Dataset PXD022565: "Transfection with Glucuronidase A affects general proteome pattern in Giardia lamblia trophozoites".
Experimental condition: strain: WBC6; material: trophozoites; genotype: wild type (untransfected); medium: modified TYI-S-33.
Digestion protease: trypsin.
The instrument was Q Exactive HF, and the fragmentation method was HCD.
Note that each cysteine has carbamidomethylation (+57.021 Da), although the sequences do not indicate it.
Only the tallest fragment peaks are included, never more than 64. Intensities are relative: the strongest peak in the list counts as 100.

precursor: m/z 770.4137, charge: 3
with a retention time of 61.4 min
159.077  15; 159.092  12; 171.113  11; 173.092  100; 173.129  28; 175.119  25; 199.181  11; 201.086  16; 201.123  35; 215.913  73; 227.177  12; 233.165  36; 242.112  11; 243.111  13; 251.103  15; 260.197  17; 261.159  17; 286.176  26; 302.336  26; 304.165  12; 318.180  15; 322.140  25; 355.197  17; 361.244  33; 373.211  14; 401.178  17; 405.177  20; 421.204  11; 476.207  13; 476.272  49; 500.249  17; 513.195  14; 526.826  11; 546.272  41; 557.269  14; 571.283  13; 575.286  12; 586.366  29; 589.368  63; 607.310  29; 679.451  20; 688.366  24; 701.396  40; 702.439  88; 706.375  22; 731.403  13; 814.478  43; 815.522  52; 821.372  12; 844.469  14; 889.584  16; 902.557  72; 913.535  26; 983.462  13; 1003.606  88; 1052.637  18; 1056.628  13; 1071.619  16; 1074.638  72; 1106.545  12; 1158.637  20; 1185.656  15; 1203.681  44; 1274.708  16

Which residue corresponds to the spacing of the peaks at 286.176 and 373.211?
Gap 87.035: serine (S), residue mass 87.032.

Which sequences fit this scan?
TALSYAVSAGNAEATSLLLDTLK 0.99

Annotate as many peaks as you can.
159.077 internal SA
171.113 internal AV
173.092 b2
173.129 internal LS-CO
199.181 internal LL-CO
201.086 internal AE
201.123 internal LS
227.177 internal LL
243.111 internal AGN
251.103 internal SY
260.197 y2
286.176 b3
322.140 internal SYA
355.197 b4-H2O
361.244 y3
373.211 b4
476.272 y4
607.310 b6
688.366 b7-H2O
702.439 y6
706.375 b7
815.522 y7
902.557 y8
1003.606 y9
1056.628 y10-H2O
1074.638 y10
1106.545 b12
1203.681 y11
1274.708 y12

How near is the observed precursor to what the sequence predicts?
Since the calculated m/z is 770.4127, the error works out to +1.3 ppm.

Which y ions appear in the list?
y2, y3, y4, y6, y7, y8, y9, y10, y11 and y12.

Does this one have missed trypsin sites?
None were missed.

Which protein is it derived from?
Protein 21.1 (QR46_2856, A0A132NSQ9), residues 138 to 160.